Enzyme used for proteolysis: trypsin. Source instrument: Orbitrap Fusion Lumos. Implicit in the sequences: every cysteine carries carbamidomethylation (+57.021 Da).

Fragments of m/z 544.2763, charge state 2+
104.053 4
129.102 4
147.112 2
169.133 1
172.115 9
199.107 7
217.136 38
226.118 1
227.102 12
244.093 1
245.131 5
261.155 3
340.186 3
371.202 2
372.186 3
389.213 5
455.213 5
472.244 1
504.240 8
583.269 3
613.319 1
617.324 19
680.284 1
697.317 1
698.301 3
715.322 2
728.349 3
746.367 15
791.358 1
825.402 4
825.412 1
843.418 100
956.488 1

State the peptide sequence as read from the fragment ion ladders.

The precursor is at m/z 544.2763, its charge is 2+, and its neutral mass is 1086.538 Da.

Beginning at water plus a proton (19.018), read the y ions from the C-terminus:
y1 147.112: +128.094 = K
y2 261.155: +114.043 = N
y3 389.213: +128.058 = Q
y4 504.240: +115.027 = D
y5 617.324: +113.084 = L/I
y6 746.367: +129.043 = E
y7 843.418: +97.051 = P
The gap from the last y ion to the whole peptide (MH+) is 244.13, which corresponds to a gap that fits F + P, or L/I + M (order open)

Combined: (244.13 Da)PELDQNK. These steps give only the mass of each gap. Any L could be I.

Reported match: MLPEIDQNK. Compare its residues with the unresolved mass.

ML weighs 244.125, for the gap of 244.13.
Peptide mass: 1086.538 Da (calculated).

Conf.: 99%
Peak assignments: 104.053 imm(M); 129.102 y1-H2O+; 147.112 y1+; 199.107 internal-PE-CO; 217.136 a2+; 227.102 internal-PE; 244.093 internal-DQ; 245.131 b2+; 261.155 y2+; 340.186 internal-LPE; 371.202 y3-H2O+; 372.186 y3-NH3+; 389.213 y3+; 455.213 internal-PEID; 504.240 y4+; 583.269 internal-PEIDQ; 617.324 y5+; 697.317 internal-PEIDQN; 728.349 y6-H2O+; 746.367 y6+; 825.412 y7-H2O+; 843.418 y7+